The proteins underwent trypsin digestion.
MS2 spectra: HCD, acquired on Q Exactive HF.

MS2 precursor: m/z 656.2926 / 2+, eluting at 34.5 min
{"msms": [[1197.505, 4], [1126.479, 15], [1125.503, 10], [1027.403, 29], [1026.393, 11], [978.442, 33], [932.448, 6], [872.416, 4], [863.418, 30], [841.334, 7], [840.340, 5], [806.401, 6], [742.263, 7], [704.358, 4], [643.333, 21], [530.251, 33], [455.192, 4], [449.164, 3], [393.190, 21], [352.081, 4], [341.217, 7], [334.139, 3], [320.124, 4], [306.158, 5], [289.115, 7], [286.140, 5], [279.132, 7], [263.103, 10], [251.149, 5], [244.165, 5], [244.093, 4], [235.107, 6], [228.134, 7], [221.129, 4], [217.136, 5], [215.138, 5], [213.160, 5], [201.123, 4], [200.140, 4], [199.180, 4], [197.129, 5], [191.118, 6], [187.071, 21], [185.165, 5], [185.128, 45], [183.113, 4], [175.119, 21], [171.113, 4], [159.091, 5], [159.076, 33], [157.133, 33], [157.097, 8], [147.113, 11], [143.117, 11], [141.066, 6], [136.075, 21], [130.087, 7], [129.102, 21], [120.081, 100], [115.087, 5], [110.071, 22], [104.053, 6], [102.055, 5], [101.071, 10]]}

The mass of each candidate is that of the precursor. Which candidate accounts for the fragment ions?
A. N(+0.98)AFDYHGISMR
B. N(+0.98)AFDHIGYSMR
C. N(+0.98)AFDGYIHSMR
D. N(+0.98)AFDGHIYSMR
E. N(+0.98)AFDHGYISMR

C
Matched b and y ions by option: 9 for A, 9 for B, 12 for C, 10 for D and 9 for E.

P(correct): 0.98
Fragment annotation: 120.081 imm(F); 530.251 y4; 978.442 y8; 159.076 a2; 863.418 y7; 110.071 imm(H); 136.075 imm(Y); 175.119 y1; 393.190 y3; 643.333 y5; 187.071 b2; 1125.503 y9; 263.103 internal FD; 806.401 y6; 235.107 internal FD-CO; 104.053 imm(M); 306.158 y2; 251.149 internal IH; 320.124 internal FDG; 334.139 b3; 449.164 b4